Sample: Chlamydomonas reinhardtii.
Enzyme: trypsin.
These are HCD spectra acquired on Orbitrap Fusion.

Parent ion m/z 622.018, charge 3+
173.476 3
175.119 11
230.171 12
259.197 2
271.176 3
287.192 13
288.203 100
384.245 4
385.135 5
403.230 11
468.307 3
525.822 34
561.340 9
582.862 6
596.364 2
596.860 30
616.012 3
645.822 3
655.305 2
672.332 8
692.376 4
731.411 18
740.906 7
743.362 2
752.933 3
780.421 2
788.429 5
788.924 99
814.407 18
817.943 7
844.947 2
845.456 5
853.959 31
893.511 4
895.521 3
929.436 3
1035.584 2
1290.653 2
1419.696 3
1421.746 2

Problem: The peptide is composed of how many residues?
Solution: Peptide length = 14 residues.

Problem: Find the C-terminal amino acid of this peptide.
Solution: It is arginine (R).

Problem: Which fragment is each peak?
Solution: 175.119 is y1, 288.203 is y2, 403.230 is y3, 672.332 is y6, 814.407 is y8, 929.436 is y9, 692.376 is y11++, 740.906 is y12++, 287.192 is b1, 384.245 is b2, 468.307 is b5++, 525.822 is b6++, 561.340 is b7++, 596.860 is b8++, 731.411 is b11++, 788.924 is b12++, 271.176 is y2-NH3, 655.305 is y6-NH3, 259.197 is a1, 616.012 is precursor-H2O+++, 385.135 is int. PGDD, 230.171 is whole tag

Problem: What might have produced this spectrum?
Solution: (tmt)-GPPPK(tmt)DAAPGDDLR (confidence 0.99)